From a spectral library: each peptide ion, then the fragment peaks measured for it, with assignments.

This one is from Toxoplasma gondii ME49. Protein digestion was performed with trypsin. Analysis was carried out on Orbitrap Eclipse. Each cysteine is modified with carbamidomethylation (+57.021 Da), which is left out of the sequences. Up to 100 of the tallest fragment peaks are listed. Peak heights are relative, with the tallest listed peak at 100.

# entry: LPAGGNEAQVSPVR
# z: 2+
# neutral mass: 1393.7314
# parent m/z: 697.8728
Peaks
    110.07 (8)
    112.66 (2)
    115.09 (2)
    138.54 (2)
    141.10 (9) = PA-CO internal
    169.10 (12) = PA internal
    175.12 (12) = y1
    177.98 (3)
    181.11 (4)
    183.15 (12) = a2
    209.10 (10)
    211.14 (15) = b2
    226.12 (7) = PAG internal
    230.08 (5)
    264.17 (4) = b3-H2O
    282.18 (4) = b3
    283.14 (5) = PAGG internal
    339.20 (4) = b4
    354.21 (6) = y3-NH3
    371.24 (13) = y3
    380.16 (4)
    458.27 (21) = y4
    509.20 (5)
    526.23 (4)
    557.34 (14) = y5
    632.32 (6) = y13-H2O^2
    641.33 (100) = y13^2
    685.40 (16) = y6
    688.86 (4) = precursor-H2O^2
    720.37 (6)
    721.37 (7)
    725.32 (5)
    756.44 (34) = y7
    824.41 (4)
    885.48 (13) = y8
    957.49 (4)
    999.52 (12) = y9
    1018.49 (4)
    1056.54 (16) = y10
    1087.54 (6)
    1096.54 (6) = y11-NH3
    1113.56 (78) = y11
    1167.57 (4) = y12-NH3
    1184.60 (93) = y12
    1186.61 (13)
    1257.65 (6)
    1281.65 (15) = y13
Certainty: 99%

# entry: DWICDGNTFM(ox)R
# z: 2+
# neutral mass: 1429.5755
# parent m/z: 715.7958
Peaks
    97.04 (1)
    101.07 (3)
    102.05 (2)
    110.07 (7)
    110.58 (2)
    120.08 (8) = imm(F)
    129.10 (6)
    130.06 (7)
    131.12 (4)
    132.08 (6)
    133.04 (3) = imm(C(cam))
    136.08 (6)
    143.05 (6)
    147.11 (2)
    159.09 (7) = imm(W)
    175.12 (12) = y1
    181.52 (11)
    187.09 (8)
    187.14 (3)
    201.12 (3)
    205.10 (3)
    211.12 (4)
    256.11 (5)
    272.18 (4)
    274.12 (65) = a2
    283.14 (4)
    284.10 (22) = b2-H2O
    298.14 (5)
    302.11 (100) = b2
    322.15 (5) = y2
    347.10 (4)
    415.20 (5) = b3
    427.73 (3)
    469.23 (6) = y3
    508.70 (4) = y8^2
    570.27 (3) = y4
    577.31 (3)
    618.32 (9)
    620.32 (5) = y5-CH4SO
    677.34 (27) = y6-CH4SO
    684.32 (5) = y5
    706.87 (5)
    741.34 (26) = y6
    742.37 (4)
    747.41 (4)
    792.36 (32) = y7-CH4SO
    854.46 (4)
    855.46 (5)
    856.37 (35) = y7
    861.44 (7)
    896.43 (4)
    935.37 (8)
    952.39 (91) = y8-CH4SO
    971.50 (4)
    998.39 (4) = y8-H2O
    999.36 (4) = y8-NH3
    1016.39 (83) = y8
    1021.48 (4)
    1022.49 (5)
    1042.48 (4)
    1065.48 (35) = y9-CH4SO
    1129.48 (29) = y9
    1150.56 (4)
    1170.56 (7)
Certainty: 99%

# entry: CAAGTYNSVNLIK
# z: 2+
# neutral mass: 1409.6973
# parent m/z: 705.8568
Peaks
    110.07 (12)
    111.80 (8)
    113.07 (11)
    120.08 (10)
    124.42 (9)
    129.10 (19) = y1-H2O
    132.79 (10)
    133.04 (16) = a1
    136.07 (12) = imm(Y)
    141.07 (20)
    147.11 (21) = y1
    186.72 (11)
    199.14 (12)
    204.08 (95) = a2
    222.74 (10)
    226.15 (19)
    232.08 (64) = b2
    244.17 (87)
    303.11 (70) = b3
    343.23 (13)
    391.16 (14)
    487.32 (21) = y4
    673.42 (14) = y6
    786.40 (14)
    787.47 (33) = y7
    950.53 (36) = y8
    1051.59 (17) = y9
    1067.63 (49)
    1068.64 (54)
    1108.61 (50) = y10
    1166.71 (39)
    1167.71 (100)
    1179.64 (61) = y11
Certainty: 99%

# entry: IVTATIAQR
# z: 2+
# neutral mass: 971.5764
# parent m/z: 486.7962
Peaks
    84.08 (22)
    86.10 (43) = imm(L/I)
    110.07 (8)
    120.08 (26)
    129.10 (31)
    130.09 (6)
    132.08 (4)
    133.04 (10)
    136.08 (4)
    143.12 (26)
    147.11 (12)
    159.09 (9)
    165.26 (3)
    170.06 (8)
    171.11 (12)
    175.12 (11) = y1
    185.16 (42) = a2
    197.13 (3)
    207.11 (24)
    213.16 (14) = b2
    234.14 (11)
    285.72 (4)
    304.16 (4)
    318.32 (3)
    321.19 (5) = y6-H2O^2
    331.16 (4)
    374.21 (7) = y3
    384.70 (7)
    495.26 (7)
    527.72 (4)
    569.24 (7)
    578.30 (7)
    588.35 (23) = y5
    612.76 (12)
    629.33 (18)
    644.76 (7)
    648.28 (4)
    659.39 (16) = y6
    715.35 (6)
    716.40 (7)
    730.28 (4)
    730.42 (4)
    731.41 (7)
    760.43 (100) = y7
    779.35 (8)
    830.37 (6)
    859.50 (9) = y8
Certainty: 99%

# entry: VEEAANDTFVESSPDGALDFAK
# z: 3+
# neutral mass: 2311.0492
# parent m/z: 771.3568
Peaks
    110.07 (13)
    120.08 (79) = imm(F)
    129.10 (34) = y1-H2O
    136.08 (39)
    147.11 (28) = y1
    159.09 (18)
    171.11 (16)
    175.12 (32)
    187.14 (52)
    201.12 (48) = a2
    212.10 (13)
    213.09 (23) = PD internal
    215.14 (27)
    218.15 (17) = y2
    226.12 (14)
    227.10 (22)
    229.12 (38) = b2
    243.13 (17)
    244.17 (18)
    342.55 (16)
    358.16 (15) = b3
    372.18 (37)
    442.28 (22)
    467.24 (36) = y9^2
    539.34 (33)
    569.25 (19)
    589.29 (17)
    593.33 (15) = y5
    703.39 (17)
    721.39 (30) = y7
    747.90 (17)
    758.35 (17)
    812.37 (19)
    836.41 (18) = y8
    837.41 (22)
    911.40 (22)
    933.47 (100) = y9
    951.50 (31)
    977.42 (21) = b9
    1020.51 (25) = y10
    1049.51 (17)
    1107.52 (41) = y11
    1108.54 (19)
    1137.59 (17)
    1194.64 (18)
    1236.58 (27) = y12
    1503.83 (26)
Certainty: 99%